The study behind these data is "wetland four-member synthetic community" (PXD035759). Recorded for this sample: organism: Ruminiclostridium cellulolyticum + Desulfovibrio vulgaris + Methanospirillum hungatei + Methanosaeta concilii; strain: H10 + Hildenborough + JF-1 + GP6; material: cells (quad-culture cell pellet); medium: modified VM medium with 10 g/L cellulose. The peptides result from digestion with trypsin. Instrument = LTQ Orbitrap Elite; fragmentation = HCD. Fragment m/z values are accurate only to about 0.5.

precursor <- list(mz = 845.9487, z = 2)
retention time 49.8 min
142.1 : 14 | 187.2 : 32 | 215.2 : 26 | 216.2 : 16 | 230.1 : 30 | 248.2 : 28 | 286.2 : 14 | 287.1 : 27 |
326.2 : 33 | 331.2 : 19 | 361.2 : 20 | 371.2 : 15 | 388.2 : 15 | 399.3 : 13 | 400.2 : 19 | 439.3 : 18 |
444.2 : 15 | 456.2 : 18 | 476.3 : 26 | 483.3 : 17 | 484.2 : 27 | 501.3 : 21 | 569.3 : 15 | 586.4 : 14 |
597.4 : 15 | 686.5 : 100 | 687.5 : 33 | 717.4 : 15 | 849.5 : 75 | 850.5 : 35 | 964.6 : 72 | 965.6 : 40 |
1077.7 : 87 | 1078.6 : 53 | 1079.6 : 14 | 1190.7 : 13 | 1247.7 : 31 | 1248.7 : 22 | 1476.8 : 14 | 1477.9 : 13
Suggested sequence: ITNDGLLDYPLDITK [high, 99%]
Calculated monoisotopic mass: 1689.8825 Da; Error: +0.2 ppm; Share of listed intensity explained: 74%; Cleavages seen: 10 of 14; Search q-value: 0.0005; Species: Ruminiclostridium cellulolyticum; Precursor neutral mass: 1689.883 Da
Ions assigned:
142.1 : 14 unknown | 187.2 : 32 a(2) | 215.2 : 26 b(2) | 216.2 : 16 unknown | 230.1 : 30 unknown | 248.2 : 28 y(2) | 286.2 : 14 unknown | 287.1 : 27 unknown |
326.2 : 33 unknown | 331.2 : 19 unknown | 361.2 : 20 y(3) | 371.2 : 15 unknown | 388.2 : 15 unknown | 399.3 : 13 unknown | 400.2 : 19 unknown | 439.3 : 18 unknown |
444.2 : 15 b(4) | 456.2 : 18 unknown | 476.3 : 26 y(4) | 483.3 : 17 b(5)-H2O | 484.2 : 27 b(5)-NH3 | 501.3 : 21 b(5) | 569.3 : 15 unknown | 586.4 : 14 a(6) |
597.4 : 15 b(6)-NH3 | 686.5 : 100 y(6) | 687.5 : 33 y(6) M+1 | 717.4 : 15 unknown | 849.5 : 75 y(7) | 850.5 : 35 y(7) M+1 | 964.6 : 72 y(8) | 965.6 : 40 y(8) M+1 |
1077.7 : 87 y(9) | 1078.6 : 53 y(9) M+1 | 1079.6 : 14 unknown | 1190.7 : 13 y(10) | 1247.7 : 31 y(11) | 1248.7 : 22 y(11) M+1 | 1476.8 : 14 y(13) | 1477.9 : 13 y(13) M+1